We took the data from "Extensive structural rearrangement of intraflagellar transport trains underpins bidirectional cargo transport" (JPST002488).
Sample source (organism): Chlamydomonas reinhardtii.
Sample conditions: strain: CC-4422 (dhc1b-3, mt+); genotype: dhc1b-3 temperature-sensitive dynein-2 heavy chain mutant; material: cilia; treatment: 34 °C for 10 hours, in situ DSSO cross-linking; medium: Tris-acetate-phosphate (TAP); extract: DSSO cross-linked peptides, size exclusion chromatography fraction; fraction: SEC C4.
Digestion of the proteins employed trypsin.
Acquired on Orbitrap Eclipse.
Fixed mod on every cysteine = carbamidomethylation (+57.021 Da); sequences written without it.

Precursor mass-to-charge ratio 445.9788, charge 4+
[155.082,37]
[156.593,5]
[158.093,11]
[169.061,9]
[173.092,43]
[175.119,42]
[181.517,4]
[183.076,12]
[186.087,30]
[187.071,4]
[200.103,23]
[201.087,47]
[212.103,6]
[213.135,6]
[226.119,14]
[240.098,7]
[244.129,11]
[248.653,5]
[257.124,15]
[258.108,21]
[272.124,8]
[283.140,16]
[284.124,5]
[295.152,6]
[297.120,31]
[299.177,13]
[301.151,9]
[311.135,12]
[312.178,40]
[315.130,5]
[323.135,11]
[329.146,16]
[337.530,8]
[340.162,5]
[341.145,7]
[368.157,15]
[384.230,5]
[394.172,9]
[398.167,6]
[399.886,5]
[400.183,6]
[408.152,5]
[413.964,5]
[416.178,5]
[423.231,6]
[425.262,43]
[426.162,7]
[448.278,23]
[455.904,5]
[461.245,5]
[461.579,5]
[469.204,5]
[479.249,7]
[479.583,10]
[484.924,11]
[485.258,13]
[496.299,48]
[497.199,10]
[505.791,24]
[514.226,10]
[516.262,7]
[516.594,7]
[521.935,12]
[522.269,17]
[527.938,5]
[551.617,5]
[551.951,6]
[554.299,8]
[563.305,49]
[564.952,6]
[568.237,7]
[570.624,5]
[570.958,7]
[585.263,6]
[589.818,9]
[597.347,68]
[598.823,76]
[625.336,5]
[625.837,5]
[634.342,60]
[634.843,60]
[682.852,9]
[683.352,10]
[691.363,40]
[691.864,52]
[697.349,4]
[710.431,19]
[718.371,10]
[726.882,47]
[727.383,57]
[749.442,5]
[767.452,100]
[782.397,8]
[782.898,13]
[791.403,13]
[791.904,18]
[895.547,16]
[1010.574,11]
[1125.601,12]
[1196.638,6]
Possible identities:
- AGAEANAADDKGLTALHR: 99%
Mods: none | Elemental formula: C73H121N25O27 | Calculated monoisotopic mass: 1779.8864 Da | Explained intensity: 88% | Bond coverage: 17 of 17 | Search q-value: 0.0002 | Measured neutral mass: 1779.886 Da
Fragment annotation:
* 155.082 = int(TA-H2O)
* 156.593 = y2++
* 158.093 = y1-NH3
* 173.092 = int(TA)
* 175.119 = y1
* 183.076 = int(AE-H2O)
* 186.087 = int(AN)
* 187.071 = int(AD)
* 200.103 = b3
* 201.087 = int(AE)
* 213.135 = y3++
* 240.098 = int(GAE-H2O)
* 244.129 = int(DK)
* 248.653 = y4++
* 257.124 = int(ANA)
* 258.108 = int(GAE)
* 272.124 = int(AEA)
* 295.152 = y2-NH3
* 297.120 = int(EAN-H2O)
* 299.177 = y5++
* 301.151 = a4
* 311.135 = b4-H2O
* 312.178 = y2
* 315.130 = int(EAN)
* 329.146 = b4
* 337.530 = y9+++
* 384.230 = y7++
* 400.183 = b5
* 413.964 = y16++++
* 416.178 = int(DDKG)
* 423.231 = y12+++
* 425.262 = y3
* 448.278 = y8++
* 461.245 = y13+++
* 461.579 = y13+++ M+1
* 484.924 = y14+++
* 485.258 = y14+++ M+1
* 496.299 = y4
* 497.199 = b6-NH3
* 505.791 = y9++
* 514.226 = b6
* 527.938 = y15+++
* 551.617 = y16+++
* 551.951 = y16+++ M+1
* 554.299 = y10-H2O++
* 563.305 = y10++
* 568.237 = b7-NH3
* 570.624 = y17+++
* 570.958 = y17+++ M+1
* 585.263 = b7
* 589.818 = y11-H2O++
* 597.347 = y5
* 598.823 = y11++
* 625.336 = y12-H2O++
* 625.837 = y12-H2O++ M+1
* 634.342 = y12++
* 634.843 = y12++ M+1
* 682.852 = y13-NH3++
* 683.352 = y13-NH3++ M+1
* 691.363 = y13++
* 691.864 = y13++ M+1
* 710.431 = y6
* 718.371 = y14-NH3++
* 726.882 = y14++
* 727.383 = y14++ M+1
* 749.442 = y7-H2O
* 767.452 = y7
* 782.397 = y15-H2O++
* 782.898 = y15-H2O++ M+1
* 791.403 = y15++
* 791.904 = y15++ M+1
* 895.547 = y8
* 1010.574 = y9
* 1125.601 = y10
* 1196.638 = y11